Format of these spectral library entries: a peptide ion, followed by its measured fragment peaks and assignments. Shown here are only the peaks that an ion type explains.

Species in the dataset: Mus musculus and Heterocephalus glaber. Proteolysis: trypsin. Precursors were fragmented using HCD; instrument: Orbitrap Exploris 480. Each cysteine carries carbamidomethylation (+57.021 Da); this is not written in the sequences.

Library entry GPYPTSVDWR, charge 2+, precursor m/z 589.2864
127.087	331	a2
136.076	215	Imm-Y
155.082	517	b2
159.091	34	Imm-W
171.113	39	internal-PT-CO
175.119	84	y1
199.107	53	internal-PT
290.151	50	a3
300.134	63	b3-H2O
318.145	84	b3
361.198	520	y2
430.717	102	y7++
476.228	35	y3
500.237	47	internal-PTSVD
662.325	105	y5
763.376	236	y6
860.427	999	y7
1023.485	150	y8
Chance of being right: 99%